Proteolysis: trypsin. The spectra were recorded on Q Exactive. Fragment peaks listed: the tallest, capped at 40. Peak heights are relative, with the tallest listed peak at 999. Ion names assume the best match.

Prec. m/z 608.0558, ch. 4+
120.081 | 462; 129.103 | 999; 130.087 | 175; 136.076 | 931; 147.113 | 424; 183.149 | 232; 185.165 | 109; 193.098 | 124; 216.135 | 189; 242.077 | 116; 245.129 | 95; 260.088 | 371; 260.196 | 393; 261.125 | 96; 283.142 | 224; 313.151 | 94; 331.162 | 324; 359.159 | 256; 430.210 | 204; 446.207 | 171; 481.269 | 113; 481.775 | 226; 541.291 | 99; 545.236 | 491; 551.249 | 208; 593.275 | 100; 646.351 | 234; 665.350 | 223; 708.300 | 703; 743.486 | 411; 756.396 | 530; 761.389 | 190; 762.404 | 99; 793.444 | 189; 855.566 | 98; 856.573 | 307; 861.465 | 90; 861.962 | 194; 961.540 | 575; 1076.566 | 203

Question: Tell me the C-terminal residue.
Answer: The residue is lysine (K).

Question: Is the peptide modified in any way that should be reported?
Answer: No modification to report.

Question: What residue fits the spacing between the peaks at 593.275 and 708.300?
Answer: Peak-to-peak difference 115.025; matches aspartate (D), residue mass 115.027.

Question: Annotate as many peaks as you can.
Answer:
ion	m/z
y1	147.113
y2	260.196
y5	665.350
y6	793.444
y8	961.540
y8++	481.269
y9	1076.566
y11++	646.351
y13++	756.396
y15++	861.465
b2	261.125
b5	446.207
b6	593.275
b7	708.300
y1-H2O	129.103
y1-NH3	130.087
internal-SK	216.135
internal-PGGA	283.142
internal-SKD-H2O	313.151
internal-SKD	331.162
internal-PGGAF	430.210
internal-PGGAFD	545.236
immonium F	120.081
immonium Y	136.076

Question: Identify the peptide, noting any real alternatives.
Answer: YPGGAFDPLGYSKDPAKFEELK (prob. 0.99)